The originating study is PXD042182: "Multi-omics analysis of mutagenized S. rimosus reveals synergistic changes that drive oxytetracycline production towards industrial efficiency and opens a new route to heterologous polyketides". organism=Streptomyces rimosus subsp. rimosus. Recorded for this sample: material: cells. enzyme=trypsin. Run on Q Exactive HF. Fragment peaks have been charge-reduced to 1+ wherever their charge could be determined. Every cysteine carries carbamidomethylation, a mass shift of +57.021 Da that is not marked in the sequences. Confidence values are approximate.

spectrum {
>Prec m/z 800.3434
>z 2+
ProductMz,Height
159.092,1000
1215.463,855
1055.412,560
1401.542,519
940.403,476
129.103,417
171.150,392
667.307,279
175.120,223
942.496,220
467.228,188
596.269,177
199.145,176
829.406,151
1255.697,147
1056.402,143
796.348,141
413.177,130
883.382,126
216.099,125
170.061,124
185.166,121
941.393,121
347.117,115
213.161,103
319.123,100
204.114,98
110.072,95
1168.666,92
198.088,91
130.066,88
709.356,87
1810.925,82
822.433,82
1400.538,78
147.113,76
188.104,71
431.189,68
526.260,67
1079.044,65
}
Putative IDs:
* VVWCDGSEAEYER [0.99]
Modified residues: only the fixed ones | Calculated monoisotopic mass: 1598.6671 Da | Share of listed intensity explained: 58% | Bond coverage: 9 of 12 | Taxon: Streptomyces rimosus | Residues the ladder does not order: C4-D5, Y11-E12
Peak identities: W immonium (159.092), a2 (171.150), y1 (175.120), b2 (199.145), int(WC-CO) (319.123), int(WC) (347.117), y3 (467.228), y4 (596.269), y5 (667.307), y6 (796.348), y7 (883.382), y8 (940.403), y10 (1215.463), y11 (1401.542)